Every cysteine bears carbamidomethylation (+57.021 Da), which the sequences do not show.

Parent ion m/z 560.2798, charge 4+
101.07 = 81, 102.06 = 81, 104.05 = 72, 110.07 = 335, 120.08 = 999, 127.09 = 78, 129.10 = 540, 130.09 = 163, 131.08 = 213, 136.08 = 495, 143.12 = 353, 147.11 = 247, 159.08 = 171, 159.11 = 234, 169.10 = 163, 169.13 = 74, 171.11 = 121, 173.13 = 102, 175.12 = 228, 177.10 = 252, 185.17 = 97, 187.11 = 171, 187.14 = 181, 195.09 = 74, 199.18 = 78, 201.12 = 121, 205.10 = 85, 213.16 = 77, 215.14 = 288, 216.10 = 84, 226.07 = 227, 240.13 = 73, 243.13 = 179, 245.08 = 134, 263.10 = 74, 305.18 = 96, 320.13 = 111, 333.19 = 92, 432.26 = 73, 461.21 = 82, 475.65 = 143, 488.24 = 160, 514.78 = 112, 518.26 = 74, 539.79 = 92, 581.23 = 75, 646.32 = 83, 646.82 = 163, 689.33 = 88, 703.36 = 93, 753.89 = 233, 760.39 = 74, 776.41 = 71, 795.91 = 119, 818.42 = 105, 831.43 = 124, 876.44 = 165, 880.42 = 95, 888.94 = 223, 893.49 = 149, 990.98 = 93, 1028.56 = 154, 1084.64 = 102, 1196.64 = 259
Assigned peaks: 147.11: y1+, 305.18: y3+, 818.42: y8+, 1028.56: y10+, 514.78: y10++, 1196.64: y12+, 760.39: y15++, 795.91: y16++, 831.43: y17++, 888.94: y18++, 990.98: y20++, 187.11: b2+, 129.10: y1-H2O+, 130.09: y1-NH3+, 201.12: y2-NH3+, 880.42: y18-NH3++, 169.10: b2-H2O+, 240.13: b3-H2O+, 159.11: a2+, 131.08: internal SA-CO, 143.12: internal LG-CO, 159.08: internal SA, 171.11: internal LG, 177.10: internal GF-CO, 195.09: internal GH, 205.10: internal GF, 216.10: internal SAG, 263.10: internal FD, 320.13: internal GFD, 102.06: imm E, 110.07: imm H, 120.08: imm F, 136.08: imm Y
Leading candidate: VSAGFDAAEGHPAPLGGYHVSAK
Certainty: 0.99
Modified residues: none
Chemical formula: C100H148N28O31
Theoretical neutral mass: 2237.0865 Da
Intensity explained: 63%
Organism: Homo sapiens
Order not fixed by the main ion series: V1-S2, G4-F5, E9-H11, P12-A13, P14-L15, G16-V20, S21-A22

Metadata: The sample derives from Homo sapiens. These are HCD spectra.